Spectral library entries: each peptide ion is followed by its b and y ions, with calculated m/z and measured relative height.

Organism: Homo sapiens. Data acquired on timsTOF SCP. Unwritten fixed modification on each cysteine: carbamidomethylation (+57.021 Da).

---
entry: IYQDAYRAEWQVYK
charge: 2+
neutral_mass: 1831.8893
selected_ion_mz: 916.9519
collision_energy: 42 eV
mz: [310.1761, 409.2445, 520.2402, 537.3031, 723.3824, 910.4418, 981.4789, 1110.5215, 1296.6007]
ab: [83, 99, 42, 85, 94, 73, 100, 40, 48]
assignment: ["y2", "y3", "b4", "y4", "y5", "b7", "b8", "b9", "b10"]

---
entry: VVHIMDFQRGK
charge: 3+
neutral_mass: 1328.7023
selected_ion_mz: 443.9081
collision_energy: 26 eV
mz: [336.2030, 449.2871, 566.2900, 635.3624, 750.3893, 881.4298, 994.5139]
ab: [98, 59, 100, 90, 80, 33, 65]
assignment: ["b3", "b4", "y9++", "y5", "y6", "y7", "y8"]

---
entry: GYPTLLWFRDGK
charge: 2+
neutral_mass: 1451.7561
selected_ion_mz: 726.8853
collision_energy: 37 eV
mz: [318.1448, 319.1612, 419.1925, 475.2623, 532.2766, 622.3307, 645.3607, 808.4100, 831.4399, 921.4941, 1034.5781, 1135.6259, 1232.6786]
ab: [68, 48, 56, 49, 93, 100, 57, 55, 22, 81, 43, 17, 31]
assignment: ["b3", "y3", "b4", "y4", "b5", "y5", "b6", "y6", "b7", "y7", "y8", "y9", "y10"]

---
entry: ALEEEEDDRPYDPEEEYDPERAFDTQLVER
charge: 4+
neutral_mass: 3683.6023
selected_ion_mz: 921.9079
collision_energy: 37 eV
mz: [403.2299, 443.2137, 516.3140, 572.2562, 701.2988, 730.8782, 731.8021, 869.9234, 1007.5156, 1063.4873, 1087.4539]
ab: [100, 61, 43, 40, 16, 81, 88, 70, 31, 34, 44]
assignment: ["y3", "b4", "y4", "b5", "b6", "y12++", "b12++", "y14++", "y8", "y17++", "b9"]

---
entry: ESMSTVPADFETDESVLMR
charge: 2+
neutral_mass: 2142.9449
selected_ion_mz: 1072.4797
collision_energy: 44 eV
mz: [419.2435, 518.3119, 536.2021, 635.2705, 849.4135, 950.4612, 1079.5038, 1509.6890]
ab: [89, 68, 100, 52, 47, 84, 18, 60]
assignment: ["y3", "y4", "b5", "b6", "y7", "y8", "y9", "y13"]

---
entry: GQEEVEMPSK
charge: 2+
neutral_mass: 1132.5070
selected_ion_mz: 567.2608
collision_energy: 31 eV
mz: [234.1448, 315.1299, 331.1976, 444.1725, 462.2381, 543.2409, 591.2807, 672.2835, 690.3491, 803.3240, 819.3917, 948.4343]
ab: [20, 26, 100, 22, 86, 14, 47, 15, 26, 7, 24, 33]
assignment: ["y2", "b3", "y3", "b4", "y4", "b5", "y5", "b6", "y6", "b7", "y7", "y8"]

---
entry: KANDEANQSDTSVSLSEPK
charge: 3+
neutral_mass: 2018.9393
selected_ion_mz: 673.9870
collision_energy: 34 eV
mz: [315.1481, 372.1696, 423.7320, 429.2092, 460.2402, 537.2283, 558.2518, 573.3243, 575.2853, 587.7522, 629.2889, 660.3563, 743.3318, 759.4247, 824.3765, 846.4567, 871.3904, 947.5044, 958.4225, 1062.5314, 1073.4495, 1149.5634, 1261.5291, 1591.7446]
ab: [87, 100, 21, 54, 54, 55, 31, 43, 35, 60, 55, 32, 38, 85, 45, 54, 40, 66, 21, 40, 38, 30, 31, 5]
assignment: ["b6++", "b7++", "y8++", "b4", "y4", "b10++", "b5", "y5", "y11++", "b11++", "b6", "y6", "b7", "y7", "b16++", "y8", "b8", "y9", "b9", "y10", "b10", "y11", "b12", "y15"]